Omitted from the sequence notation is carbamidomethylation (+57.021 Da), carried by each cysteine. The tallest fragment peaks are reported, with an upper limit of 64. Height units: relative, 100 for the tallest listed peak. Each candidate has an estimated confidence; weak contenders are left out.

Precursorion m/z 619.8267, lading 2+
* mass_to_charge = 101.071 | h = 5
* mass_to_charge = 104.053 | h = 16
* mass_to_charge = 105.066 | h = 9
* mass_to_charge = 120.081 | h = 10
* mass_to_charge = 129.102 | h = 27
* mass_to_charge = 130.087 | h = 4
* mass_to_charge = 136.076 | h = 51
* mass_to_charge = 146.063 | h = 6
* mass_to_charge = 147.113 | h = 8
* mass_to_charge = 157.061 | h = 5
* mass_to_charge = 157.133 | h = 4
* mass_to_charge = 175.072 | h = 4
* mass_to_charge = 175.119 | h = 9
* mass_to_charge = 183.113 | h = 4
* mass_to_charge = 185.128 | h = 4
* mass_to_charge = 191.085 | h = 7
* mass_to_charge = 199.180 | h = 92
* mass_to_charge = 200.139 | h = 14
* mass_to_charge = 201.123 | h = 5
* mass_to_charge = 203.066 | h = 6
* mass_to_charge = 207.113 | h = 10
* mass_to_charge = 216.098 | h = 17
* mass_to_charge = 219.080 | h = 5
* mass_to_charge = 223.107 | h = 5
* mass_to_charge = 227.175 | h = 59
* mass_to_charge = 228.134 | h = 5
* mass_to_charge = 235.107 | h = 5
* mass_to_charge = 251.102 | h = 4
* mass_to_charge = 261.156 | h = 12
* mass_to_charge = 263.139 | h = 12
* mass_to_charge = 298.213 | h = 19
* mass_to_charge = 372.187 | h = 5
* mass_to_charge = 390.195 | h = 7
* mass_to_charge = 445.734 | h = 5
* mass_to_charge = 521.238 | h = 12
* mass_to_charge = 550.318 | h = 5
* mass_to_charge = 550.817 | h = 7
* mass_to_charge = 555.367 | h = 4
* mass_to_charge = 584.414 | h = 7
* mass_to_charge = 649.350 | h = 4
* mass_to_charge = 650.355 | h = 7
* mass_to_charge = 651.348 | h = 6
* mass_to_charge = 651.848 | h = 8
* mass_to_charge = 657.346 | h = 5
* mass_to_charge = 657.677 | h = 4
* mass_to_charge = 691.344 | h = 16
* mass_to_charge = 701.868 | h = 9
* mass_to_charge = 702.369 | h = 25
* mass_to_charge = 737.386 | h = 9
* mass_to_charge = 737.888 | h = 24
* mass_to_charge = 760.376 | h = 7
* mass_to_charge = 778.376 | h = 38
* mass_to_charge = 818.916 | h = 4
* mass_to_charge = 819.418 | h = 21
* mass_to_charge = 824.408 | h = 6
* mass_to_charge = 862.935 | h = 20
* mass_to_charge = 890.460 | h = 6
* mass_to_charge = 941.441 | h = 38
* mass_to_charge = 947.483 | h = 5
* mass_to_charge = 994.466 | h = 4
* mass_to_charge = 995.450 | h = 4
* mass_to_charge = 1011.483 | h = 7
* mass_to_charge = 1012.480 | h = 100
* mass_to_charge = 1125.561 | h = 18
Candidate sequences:
- ILAYSGLMENK	confident, 99%
Mods: none
Elemental formula: C55H91N13O17S
Explained intensity: 63%
Bonds covered: 9 of 10
Protein match: 2-oxoglutarate ferredoxin oxidoreductase subunit gamma (DWX27_06265, A0A3E4ILH9)
Residues: 21-31
Precursor neutral mass: 1237.639 Da
Peak identities: 1012.480: y9, 199.180: a2, 227.175: b2, 136.076: imm. Y, 778.376: y7, 941.441: y8, 129.102: y1-H2O, 298.213: b3, 1125.561: y10, 691.344: y6, 104.053: imm. M, 521.238: y4, 261.156: y2, 207.113: int. AY-CO, 147.113: y1, 390.195: y3, 372.187: y3-H2O, 223.107: int. YS-CO, 235.107: int. AY, 157.133: int. LA-CO, 185.128: int. LA, 994.466: y9-H2O, 995.450: y9-NH3, 130.087: y1-NH3, 251.102: int. YS

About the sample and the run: Digestion of the proteins employed trypsin. MS instrument: Orbitrap Exploris 480 | fragmentation: HCD.